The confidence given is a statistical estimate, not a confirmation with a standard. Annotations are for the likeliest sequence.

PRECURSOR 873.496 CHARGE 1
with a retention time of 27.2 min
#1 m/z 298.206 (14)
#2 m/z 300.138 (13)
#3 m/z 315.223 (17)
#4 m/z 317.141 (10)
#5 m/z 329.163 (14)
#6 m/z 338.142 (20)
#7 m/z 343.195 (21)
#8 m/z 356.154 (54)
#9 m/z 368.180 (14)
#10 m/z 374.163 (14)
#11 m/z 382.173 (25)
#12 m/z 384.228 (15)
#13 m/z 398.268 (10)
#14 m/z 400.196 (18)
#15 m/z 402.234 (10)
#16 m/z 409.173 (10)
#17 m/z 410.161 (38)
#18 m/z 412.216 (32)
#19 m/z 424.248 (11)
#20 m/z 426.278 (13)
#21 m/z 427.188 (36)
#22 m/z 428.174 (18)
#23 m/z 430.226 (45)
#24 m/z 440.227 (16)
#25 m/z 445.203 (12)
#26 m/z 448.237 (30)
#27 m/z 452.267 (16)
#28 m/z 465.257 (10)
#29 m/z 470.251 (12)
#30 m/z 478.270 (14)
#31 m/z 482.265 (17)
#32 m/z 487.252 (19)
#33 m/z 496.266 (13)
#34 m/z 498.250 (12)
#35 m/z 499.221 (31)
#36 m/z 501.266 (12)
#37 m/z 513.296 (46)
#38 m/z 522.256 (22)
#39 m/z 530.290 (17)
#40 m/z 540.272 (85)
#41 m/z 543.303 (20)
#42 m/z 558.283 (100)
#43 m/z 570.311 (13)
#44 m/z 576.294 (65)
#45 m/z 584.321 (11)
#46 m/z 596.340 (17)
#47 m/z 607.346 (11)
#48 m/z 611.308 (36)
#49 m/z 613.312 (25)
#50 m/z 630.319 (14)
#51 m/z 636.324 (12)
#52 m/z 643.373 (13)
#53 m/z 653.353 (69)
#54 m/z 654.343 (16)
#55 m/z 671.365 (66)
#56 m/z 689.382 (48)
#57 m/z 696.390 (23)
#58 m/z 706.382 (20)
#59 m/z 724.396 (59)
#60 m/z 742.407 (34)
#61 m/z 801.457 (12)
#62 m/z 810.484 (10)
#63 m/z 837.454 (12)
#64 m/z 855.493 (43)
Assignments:
298.206 b3
317.141 int. SGTA
343.195 y4-H2O
374.163 int. QSGT
398.268 a4
426.278 b4
430.226 y5-H2O
448.237 y5
496.266 b5-NH3
513.296 b5
558.283 y6-H2O
570.311 b6
576.294 y6
643.373 a7
653.353 b7-H2O
654.343 b7-NH3
671.365 b7
689.382 y7
724.396 b8-H2O
742.407 b8
855.493 parent-H2O
Assignment: AIIQSGTAL (99%)
Mods: none; Elemental formula: C38H68N10O13; Calculated mass: 872.4967 Da; Bonds covered: 7 of 8

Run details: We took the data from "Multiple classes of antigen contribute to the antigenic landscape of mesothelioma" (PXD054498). Organism of origin: Homo sapiens. Sample details: material: pleural effusion cells; clinical group: epithelioid malignant pleural mesothelioma; extract: HLA class I peptides (W6/32 immunoprecipitation). Digestion enzyme: none used. MS used: Bruker Daltonics timsTOF series.